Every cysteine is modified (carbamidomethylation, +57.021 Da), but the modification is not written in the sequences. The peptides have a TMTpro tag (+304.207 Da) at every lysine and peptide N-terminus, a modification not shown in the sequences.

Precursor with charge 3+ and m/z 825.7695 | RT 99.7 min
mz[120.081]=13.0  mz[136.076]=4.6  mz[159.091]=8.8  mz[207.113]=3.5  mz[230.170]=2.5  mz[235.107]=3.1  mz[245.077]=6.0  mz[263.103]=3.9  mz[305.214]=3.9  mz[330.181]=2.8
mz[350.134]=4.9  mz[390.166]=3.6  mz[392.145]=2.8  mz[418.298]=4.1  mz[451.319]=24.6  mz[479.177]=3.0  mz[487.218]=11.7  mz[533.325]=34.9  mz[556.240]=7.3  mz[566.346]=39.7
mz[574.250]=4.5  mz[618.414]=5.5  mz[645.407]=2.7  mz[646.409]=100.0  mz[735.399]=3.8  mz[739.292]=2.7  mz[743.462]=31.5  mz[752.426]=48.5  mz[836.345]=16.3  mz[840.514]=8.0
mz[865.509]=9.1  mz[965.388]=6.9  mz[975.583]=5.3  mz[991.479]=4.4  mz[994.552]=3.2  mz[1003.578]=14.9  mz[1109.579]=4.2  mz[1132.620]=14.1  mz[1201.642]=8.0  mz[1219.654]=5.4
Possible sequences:
* LDLPPYESFDELWDK - 99%
Mods: only the fixed ones; Chemical formula: C104[13C]14H173N19[15N]4O34; Theoretical neutral mass: 2474.2866 Da; Precursor error: +0.0 ppm; Matched intensity: 91%; Cleavages seen: 14 of 14; Order taken from the database: none
Ions assigned: y1 = 451.319, y2 = 566.346, y3 = 752.426, y4 = 865.509, y5 = 994.552, y6 = 1109.579, b1 = 418.298, b2 = 533.325, b3 = 646.409, b4 = 743.462, b5 = 840.514, b6 = 1003.578, b7 = 1132.620, b8 = 1219.654, y3-NH3 = 735.399, b8-H2O = 1201.642, a3 = 618.414, a6 = 975.583, int SF-CO = 207.113, int SF = 235.107, int DE = 245.077, int FD = 263.103, int SFD = 350.134, int PYE = 390.166, int FDE = 392.145, int ESFD = 479.177, int PPYE = 487.218, int PPYES = 574.250, int PYESFD = 739.292, F immonium = 120.081, Y immonium = 136.076, W immonium = 159.091, whole tag = 305.214

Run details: The sample was prepared from Rattus norvegicus. The sample: material: hippocampus; time: aged (70 weeks old at start); tmt mix: ethanol gavage and water gavage rats; fraction: 24. Protease used: trypsin. The instrument in this experiment was Q Exactive HF.